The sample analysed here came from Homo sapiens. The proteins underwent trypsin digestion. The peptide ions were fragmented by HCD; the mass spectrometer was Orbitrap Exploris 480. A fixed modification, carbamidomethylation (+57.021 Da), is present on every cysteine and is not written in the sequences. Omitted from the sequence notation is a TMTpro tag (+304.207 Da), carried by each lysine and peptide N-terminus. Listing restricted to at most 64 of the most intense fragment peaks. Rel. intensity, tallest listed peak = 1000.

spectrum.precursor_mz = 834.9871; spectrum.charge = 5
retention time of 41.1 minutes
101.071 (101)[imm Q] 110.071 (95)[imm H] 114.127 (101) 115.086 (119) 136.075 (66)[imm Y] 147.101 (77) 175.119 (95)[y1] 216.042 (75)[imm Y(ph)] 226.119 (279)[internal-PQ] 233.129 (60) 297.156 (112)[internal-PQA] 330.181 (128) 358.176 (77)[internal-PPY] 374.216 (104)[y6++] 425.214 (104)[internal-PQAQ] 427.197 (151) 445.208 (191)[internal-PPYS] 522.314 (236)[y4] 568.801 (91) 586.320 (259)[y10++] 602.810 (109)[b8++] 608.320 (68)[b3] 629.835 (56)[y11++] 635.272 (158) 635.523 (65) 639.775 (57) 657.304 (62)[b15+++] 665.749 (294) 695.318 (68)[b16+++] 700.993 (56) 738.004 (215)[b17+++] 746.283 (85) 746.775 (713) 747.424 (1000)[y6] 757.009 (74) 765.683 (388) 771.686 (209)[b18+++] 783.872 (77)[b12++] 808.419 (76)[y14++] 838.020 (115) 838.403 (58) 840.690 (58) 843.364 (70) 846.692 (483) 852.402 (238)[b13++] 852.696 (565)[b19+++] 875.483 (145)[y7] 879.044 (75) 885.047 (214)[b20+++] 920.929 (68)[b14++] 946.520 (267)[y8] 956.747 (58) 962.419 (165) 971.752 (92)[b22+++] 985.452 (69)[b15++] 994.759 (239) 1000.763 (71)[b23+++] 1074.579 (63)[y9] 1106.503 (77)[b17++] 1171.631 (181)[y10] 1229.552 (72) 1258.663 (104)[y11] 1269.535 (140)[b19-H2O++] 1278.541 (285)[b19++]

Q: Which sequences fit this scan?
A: {"SSEPVREDSSGMHHENQTY(ph)PPYSPQAQPQPIHR": 0.95}

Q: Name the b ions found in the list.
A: b3, b8, b12, b13, b14, b15, b16, b17, b18, b19, b20, b22 and b23.

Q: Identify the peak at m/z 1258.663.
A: At m/z 1258.663 the ion is y11, which denotes the last 11 residues (SPQAQPQPIHR), charge 1+.

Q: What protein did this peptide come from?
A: Tight junction protein 1 (TJP1, Q07157), residues 877 to 909.